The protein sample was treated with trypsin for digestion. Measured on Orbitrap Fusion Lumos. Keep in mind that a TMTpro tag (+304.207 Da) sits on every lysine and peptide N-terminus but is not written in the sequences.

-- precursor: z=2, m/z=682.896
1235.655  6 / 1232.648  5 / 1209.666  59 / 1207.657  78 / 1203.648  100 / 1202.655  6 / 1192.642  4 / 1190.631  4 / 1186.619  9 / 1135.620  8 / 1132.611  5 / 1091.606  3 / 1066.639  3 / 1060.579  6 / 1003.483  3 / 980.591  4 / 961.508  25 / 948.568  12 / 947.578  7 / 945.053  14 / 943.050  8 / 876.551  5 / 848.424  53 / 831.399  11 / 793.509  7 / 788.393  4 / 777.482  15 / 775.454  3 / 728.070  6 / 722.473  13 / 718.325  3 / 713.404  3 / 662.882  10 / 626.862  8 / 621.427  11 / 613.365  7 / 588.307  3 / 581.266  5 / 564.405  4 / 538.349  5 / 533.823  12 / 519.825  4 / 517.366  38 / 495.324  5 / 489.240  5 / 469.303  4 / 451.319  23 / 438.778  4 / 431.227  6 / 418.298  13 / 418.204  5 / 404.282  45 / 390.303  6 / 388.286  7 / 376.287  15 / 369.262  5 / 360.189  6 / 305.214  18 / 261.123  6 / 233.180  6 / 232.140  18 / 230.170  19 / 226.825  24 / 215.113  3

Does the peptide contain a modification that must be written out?
Negative.

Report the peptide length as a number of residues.
10 residues.

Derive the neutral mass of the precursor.
1363.777 Da, found by subtracting 1.00728 from the m/z and multiplying the difference by 2.

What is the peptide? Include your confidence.
- VIPYVAGEGR (prob. 99%)

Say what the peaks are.
y2-17 = 215.113, y2 = 232.140, intact tag = 305.214, internal PYV = 360.189, a1 = 376.287, b1 = 404.282, y4 = 418.204, internal PYVA = 431.227, y5 = 489.240, b2 = 517.366, y6 = 588.307, b4 = 777.482, y8-17 = 831.399, y8 = 848.424, b5 = 876.551, b6 = 947.578, y9 = 961.508

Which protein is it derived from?
D-ribose periplasmic binding protein (rbsB, Q6MLD7), residues 76 to 85.

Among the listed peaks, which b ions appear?
b1, b2, b4, b5 and b6.